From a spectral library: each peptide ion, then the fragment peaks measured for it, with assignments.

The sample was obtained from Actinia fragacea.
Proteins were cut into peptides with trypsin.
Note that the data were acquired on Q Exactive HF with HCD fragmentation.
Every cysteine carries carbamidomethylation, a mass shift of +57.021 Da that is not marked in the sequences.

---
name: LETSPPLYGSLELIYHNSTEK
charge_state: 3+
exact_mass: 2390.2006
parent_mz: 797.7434
peaks:
  - [102.055, 7, "immonium E"]
  - [104.053, 11]
  - [110.071, 10, "immonium H"]
  - [120.080, 15]
  - [129.102, 16, "y1-H2O"]
  - [136.075, 21, "immonium Y"]
  - [147.112, 11, "y1"]
  - [157.097, 10, "SP-CO internal"]
  - [159.091, 7]
  - [171.075, 11]
  - [183.148, 19, "PL-CO internal"]
  - [185.091, 15, "SP internal"]
  - [200.138, 15]
  - [201.122, 10, "SL internal"]
  - [211.143, 15, "PL internal"]
  - [213.086, 9]
  - [215.138, 65, "a2"]
  - [226.154, 18]
  - [228.133, 15]
  - [232.139, 12]
  - [243.133, 59, "b2"]
  - [254.149, 11]
  - [272.123, 7]
  - [281.123, 7, "y5-NH3++"]
  - [303.777, 8]
  - [308.195, 9, "PPL internal"]
  - [326.169, 11, "b3-H2O"]
  - [344.179, 13, "b3"]
  - [400.180, 10]
  - [450.243, 9]
  - [471.253, 14]
  - [511.195, 12]
  - [578.273, 10, "y5"]
  - [582.267, 8]
  - [618.846, 12]
  - [619.832, 27]
  - [654.335, 19]
  - [654.669, 29]
  - [706.430, 8]
  - [715.331, 16, "y6"]
  - [724.425, 9]
  - [757.403, 16]
  - [827.406, 11, "y14++"]
  - [839.445, 12]
  - [851.427, 9]
  - [872.434, 26]
  - [878.397, 30, "y7"]
  - [932.477, 27, "y16++"]
  - [952.531, 13]
  - [953.535, 15]
  - [972.492, 13, "y17-NH3++"]
  - [980.999, 100, "y17++"]
  - [985.516, 25]
  - [991.477, 14, "y8"]
  - [1083.604, 8]
  - [1095.543, 27]
  - [1096.545, 42]
  - [1141.598, 13]
  - [1236.686, 8]
  - [1238.653, 9]
  - [1490.735, 14, "y13"]
  - [1653.799, 10, "y14"]
  - [1863.944, 8, "y16"]
  - [1864.925, 10]
Confidence: fairly confident, 90%